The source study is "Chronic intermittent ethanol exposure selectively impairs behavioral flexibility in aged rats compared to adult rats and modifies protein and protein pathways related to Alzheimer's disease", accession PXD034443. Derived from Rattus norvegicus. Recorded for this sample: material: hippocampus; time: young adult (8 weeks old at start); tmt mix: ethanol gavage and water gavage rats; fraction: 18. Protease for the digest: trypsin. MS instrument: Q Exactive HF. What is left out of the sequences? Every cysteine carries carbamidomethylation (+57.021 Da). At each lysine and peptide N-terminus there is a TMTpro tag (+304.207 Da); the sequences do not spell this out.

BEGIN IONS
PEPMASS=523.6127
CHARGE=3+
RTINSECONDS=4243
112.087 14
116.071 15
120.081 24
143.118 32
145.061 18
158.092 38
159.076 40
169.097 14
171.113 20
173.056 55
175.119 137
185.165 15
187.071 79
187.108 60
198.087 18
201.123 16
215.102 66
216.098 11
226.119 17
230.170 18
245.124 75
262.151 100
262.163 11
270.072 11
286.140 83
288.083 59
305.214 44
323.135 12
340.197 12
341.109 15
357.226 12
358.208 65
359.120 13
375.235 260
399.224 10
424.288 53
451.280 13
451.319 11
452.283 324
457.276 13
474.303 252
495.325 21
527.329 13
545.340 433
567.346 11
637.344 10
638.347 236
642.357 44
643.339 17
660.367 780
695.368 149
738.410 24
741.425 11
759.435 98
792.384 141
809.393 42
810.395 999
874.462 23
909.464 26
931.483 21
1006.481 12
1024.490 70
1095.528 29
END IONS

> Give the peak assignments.
mz,ion
175.119,y1+ +R
262.151,y2+ +S
375.235,y3+ +L
474.303,y4+ +V
545.340,y5+ +A
660.367,y6+ +D
759.435,y7+ +V
874.462,y8+ +D
931.483,y9+ +G
452.283,b1+ +F
638.347,b3+ +AD
695.368,b4+ +G
810.395,b5+ +D
909.464,b6+ +V
1024.490,b7+ +D
1095.528,b8+ +A
158.092,y1-NH3+
245.124,y2-NH3+
357.226,y3-H2O+
358.208,y3-NH3+
457.276,y4-NH3+
527.329,y5-H2O+
642.357,y6-H2O+
643.339,y6-NH3+
741.425,y7-H2O+
792.384,b5-H2O+
1006.481,b7-H2O+
424.288,a1+
495.325,a2+
143.118,AV-CO internal
145.061,DG-CO internal
159.076,AD-CO internal
171.113,AV internal
173.056,DG internal
187.071,AD internal
187.108,DV-CO internal
201.123,LS internal
215.102,DV internal
286.140,VDA internal
288.083,DGD internal
359.120,ADGD internal
399.224,DAVL internal
112.087,Imm-R-NH3
120.081,Imm-F
305.214,intact tag

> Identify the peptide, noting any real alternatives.
FADGDVDAVLSR, probability 99%